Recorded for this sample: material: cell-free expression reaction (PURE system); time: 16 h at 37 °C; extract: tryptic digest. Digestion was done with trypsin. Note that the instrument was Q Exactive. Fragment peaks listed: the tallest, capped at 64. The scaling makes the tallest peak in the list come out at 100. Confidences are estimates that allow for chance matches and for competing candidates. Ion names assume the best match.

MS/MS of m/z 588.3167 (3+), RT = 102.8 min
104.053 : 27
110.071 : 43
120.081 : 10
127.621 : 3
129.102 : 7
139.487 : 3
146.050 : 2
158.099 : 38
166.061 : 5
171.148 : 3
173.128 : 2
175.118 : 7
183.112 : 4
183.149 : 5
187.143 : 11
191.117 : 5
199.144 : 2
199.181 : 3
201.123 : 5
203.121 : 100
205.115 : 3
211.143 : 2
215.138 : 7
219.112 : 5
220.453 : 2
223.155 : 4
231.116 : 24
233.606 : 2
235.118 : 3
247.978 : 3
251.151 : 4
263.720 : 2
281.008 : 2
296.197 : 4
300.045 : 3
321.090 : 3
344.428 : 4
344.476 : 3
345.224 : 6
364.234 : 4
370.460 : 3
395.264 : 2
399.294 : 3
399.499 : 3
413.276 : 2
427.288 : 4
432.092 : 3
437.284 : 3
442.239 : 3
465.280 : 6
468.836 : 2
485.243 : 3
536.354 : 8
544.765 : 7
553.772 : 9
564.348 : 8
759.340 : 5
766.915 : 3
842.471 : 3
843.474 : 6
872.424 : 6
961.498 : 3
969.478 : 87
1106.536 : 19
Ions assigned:
mz,ion
175.118,y1 +R
345.224,y3 +GL
442.239,y4 +D[-18.0106]
759.340,y7 +AMD
872.424,y8 +I
969.478,y9 +P
485.243,y9^2
1106.536,y10 +H
553.772,y10^2
766.915,y14^2
231.116,b2 +MV
544.765,y10-H2O^2
203.121,a2
171.148,int. VV-CO
173.128,int. VT-CO
183.112,int. VT-H2O
183.149,int. PI-CO
187.143,int. TL-CO
199.144,int. VV
201.123,int. VT
211.143,int. PI
215.138,int. TL
223.155,int. IH-CO
235.118,int. HP
251.151,int. IH
364.234,int. LIH
413.276,int. VVTL
427.288,int. VTLI
465.280,int. TLIH
104.053,Imm-M
110.071,Imm-H
Call: MVVTLIHPIAMDD[-18.0106]GLR (0.70); else MVVTLIHPIAMD[-18.0106]DGLR (0.15)
From protein: Elongation factor Tu (tufA, P0A6N3)
Position in protein: 359-374